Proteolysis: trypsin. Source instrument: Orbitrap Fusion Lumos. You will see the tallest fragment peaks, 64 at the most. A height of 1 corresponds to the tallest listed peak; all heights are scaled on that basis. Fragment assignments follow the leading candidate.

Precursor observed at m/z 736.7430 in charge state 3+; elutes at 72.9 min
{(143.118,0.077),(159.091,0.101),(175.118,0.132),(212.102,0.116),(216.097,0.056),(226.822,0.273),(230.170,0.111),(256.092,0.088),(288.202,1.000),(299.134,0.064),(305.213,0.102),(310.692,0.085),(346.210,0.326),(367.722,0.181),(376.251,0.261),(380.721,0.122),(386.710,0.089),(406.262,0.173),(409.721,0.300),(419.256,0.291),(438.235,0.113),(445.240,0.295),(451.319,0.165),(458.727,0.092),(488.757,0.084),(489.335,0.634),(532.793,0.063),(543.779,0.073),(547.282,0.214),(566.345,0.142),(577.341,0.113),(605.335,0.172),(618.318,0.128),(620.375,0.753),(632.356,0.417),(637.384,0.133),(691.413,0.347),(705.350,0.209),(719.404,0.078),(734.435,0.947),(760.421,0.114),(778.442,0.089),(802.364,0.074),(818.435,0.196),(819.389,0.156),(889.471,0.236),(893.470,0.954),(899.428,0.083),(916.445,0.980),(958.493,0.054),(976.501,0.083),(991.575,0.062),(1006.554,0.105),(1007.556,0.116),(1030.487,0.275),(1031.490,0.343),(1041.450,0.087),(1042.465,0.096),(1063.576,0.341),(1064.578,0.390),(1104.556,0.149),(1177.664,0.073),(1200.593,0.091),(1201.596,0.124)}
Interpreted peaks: 451.319 is y1 +K[TMTpro], 566.345 is y2 +D, 637.384 is y3 +A, 734.435 is y4 +P, 367.722 is y4++, 991.575 is y7 +TGV, 406.262 is b1 +[TMTpro]-T, 632.356 is b3 +PE, 818.435 is b4 +W, 889.471 is b5 +A, 976.501 is b6 +S, 1104.556 is b7 +Q, 893.470 is y14-NH3++, 958.493 is b6-H2O, 159.091 is imm(W), 305.213 is cleaved tag
Ranking:
1) [TMTpro]-TPEWASQITGVPADK[TMTpro] (99%)
Formula: C87[13C]14H160N20[15N]4O30
Precursor mass error: -0.5 ppm
Share of listed intensity explained: 28%
Cleavages seen: 11 of 14
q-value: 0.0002
Neutral mass: 2207.207 Da
Probable second peptide in the scan: [TMTpro]-AIMASDLGLNPNSAGSDIR [z=3] - 175.118 is y1, 288.202 is y2, 489.335 is b2, 547.282 is y5, 618.318 is y6, 620.375 is b3, 691.413 is b4, 705.350 is y7, 778.442 is b5, 819.389 is y8, 916.445 is y9, 1006.554 is b7, 1030.487 is y10, 1063.576 is b8, 1200.593 is y12